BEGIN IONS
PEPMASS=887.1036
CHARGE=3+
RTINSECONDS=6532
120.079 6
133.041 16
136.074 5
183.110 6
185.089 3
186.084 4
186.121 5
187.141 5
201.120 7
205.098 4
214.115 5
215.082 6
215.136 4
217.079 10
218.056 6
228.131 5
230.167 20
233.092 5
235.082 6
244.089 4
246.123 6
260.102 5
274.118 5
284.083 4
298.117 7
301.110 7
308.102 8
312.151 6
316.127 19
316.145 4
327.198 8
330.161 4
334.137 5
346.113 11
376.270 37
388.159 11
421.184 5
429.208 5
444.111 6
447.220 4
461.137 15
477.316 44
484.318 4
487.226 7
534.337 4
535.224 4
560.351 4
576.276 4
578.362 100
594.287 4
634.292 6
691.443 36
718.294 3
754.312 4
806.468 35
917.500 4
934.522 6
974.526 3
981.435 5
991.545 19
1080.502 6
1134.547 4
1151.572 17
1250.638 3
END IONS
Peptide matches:
* MTTLFC[Carbamidomethyl]INVLSEVC[Carbamidomethyl]GQDITTK[TMT6plex] 99%
PTMs: carbamidomethylation on C6, carbamidomethylation on C14 and a TMT 6/10/11-plex tag on K21; Molecular formula: C111[13C]4H192N27[15N]O37S3; Precursor error: -14.3 ppm; Backbone bonds with an ion: 16 of 20; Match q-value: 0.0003; From protein: Serine/threonine-protein phosphatase 2A 65 kDa regulatory subunit A alpha isoform (Ppp2r1a, Q76MZ3); Organism: Mus musculus
Fragment ions: 578.36: y3; 477.32: y2; 376.27: y1; 691.44: y4; 806.47: y5; 230.17: cleaved tag; 991.55: y7; 316.13: b3-H2O; 1151.57: y8; 133.04: imm. C(cam); 461.14: int. C[Carbamidomethyl]GQD; 388.16: int. C[Carbamidomethyl]IN; 346.11: int. C[Carbamidomethyl]GQ; 217.08: int. SE; 308.10: int. FC[Carbamidomethyl]; 327.20: int. INV; 301.11: int. GQD; 201.12: int. LS; 487.23: int. C[Carbamidomethyl]INV; 1080.50: b9; 934.52: y6; 120.08: imm. F; 312.15: int. LSE-H2O; 218.06: int. C[Carbamidomethyl]G; 215.08: b2-H2O; 246.12: int. C[Carbamidomethyl]I-CO; 183.11: int. LS-H2O; 334.14: b3; 228.13: int. IN; 214.12: int. NV; 260.10: int. VC[Carbamidomethyl]; 421.18: int. LFC[Carbamidomethyl]; 274.12: int. C[Carbamidomethyl]I; 981.44: b8; 429.21: b4-H2O; 187.14: int. TL-CO; 186.12: int. NV-CO; 233.09: b2; 535.22: int. FC[Carbamidomethyl]IN; 186.08: int. GQ; 244.09: int. QD; 594.29: b5; 447.22: b4; 215.14: int. TL; 576.28: b5-H2O; 560.35: y3-H2O; 330.16: int. LSE; 1134.55: y8-NH3; 205.10: a2; 754.31: b6; 316.15: int. SEV; 917.50: y6-NH3; 1250.64: y9; 974.53: y7-NH3

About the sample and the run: Biological source: Mus musculus. Experimental condition: run type: fraction series; material: striatum; mixed conditions: vehicle + L-dopa and sitagliptin + L-dopa; fraction: fraction 09. Digested with trypsin. Run on Orbitrap Exploris 240, fragmented with HCD.